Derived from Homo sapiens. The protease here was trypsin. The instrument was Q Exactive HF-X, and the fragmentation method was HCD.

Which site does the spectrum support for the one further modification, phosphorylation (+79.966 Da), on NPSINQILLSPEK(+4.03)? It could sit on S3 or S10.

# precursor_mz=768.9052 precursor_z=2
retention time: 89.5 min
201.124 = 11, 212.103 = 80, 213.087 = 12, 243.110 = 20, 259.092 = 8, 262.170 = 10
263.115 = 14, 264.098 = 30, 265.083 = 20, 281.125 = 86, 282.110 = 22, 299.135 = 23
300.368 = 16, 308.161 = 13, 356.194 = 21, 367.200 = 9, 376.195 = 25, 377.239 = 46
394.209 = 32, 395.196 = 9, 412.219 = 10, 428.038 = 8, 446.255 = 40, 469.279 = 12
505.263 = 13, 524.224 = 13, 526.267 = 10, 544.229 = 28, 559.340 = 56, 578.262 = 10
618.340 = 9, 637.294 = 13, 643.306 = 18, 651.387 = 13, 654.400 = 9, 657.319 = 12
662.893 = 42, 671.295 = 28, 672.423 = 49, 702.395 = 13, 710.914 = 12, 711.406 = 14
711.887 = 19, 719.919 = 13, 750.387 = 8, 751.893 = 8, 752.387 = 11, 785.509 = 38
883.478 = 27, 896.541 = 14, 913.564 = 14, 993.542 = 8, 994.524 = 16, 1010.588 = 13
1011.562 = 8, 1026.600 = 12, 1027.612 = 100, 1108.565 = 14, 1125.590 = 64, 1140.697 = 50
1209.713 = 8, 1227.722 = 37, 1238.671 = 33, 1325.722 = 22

The site is S10, and the peptide is written NPSINQILLS(+79.97)PEK(+4.03). S10, not S3, is consistent with y4 at 544.229, y9 at 1125.590 and y10 at 1238.671.

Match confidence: 99%
Ion assignments:
| m/z | ion |
|---|---|
| 1027.612 | y9-H3PO4 |
| 281.125 | b3-H2O |
| 212.103 | b2 |
| 1125.590 | y9 |
| 559.340 | y5-H3PO4 |
| 1140.697 | y10-H3PO4 |
| 672.423 | y6-H3PO4 |
| 377.239 | y3 |
| 662.893 | y12-H3PO4²⁺ |
| 446.255 | y4-H3PO4 |
| 785.509 | y7-H3PO4 |
| 1227.722 | y11-H3PO4 |
| 1238.671 | y10 |
| 394.209 | b4-H2O |
| 544.229 | y4 |
| 883.478 | y7 |
| 299.135 | b3 |
| 282.110 | b3-NH3 |
| 1325.722 | y11 |
| 356.194 | internal INQ |
| 243.110 | internal NQ |
| 711.887 | y12²⁺ |
| 994.524 | y8-NH3 |
| 913.564 | y8-H3PO4 |
| 1108.565 | y9-NH3 |
| 637.294 | b6-NH3 |
| 719.919 | precursor-H3PO4²⁺ |
| 657.319 | y5 |
| 469.279 | internal INQI |
| 752.387 | y6-H2O |
| 201.124 | internal SI |
| 412.219 | b4 |
| 262.170 | y2-H2O |
| 526.267 | b5 |
| 395.196 | b4-NH3 |
| 993.542 | y8-H2O |
| 750.387 | b7-NH3 |
| 1011.562 | y8 |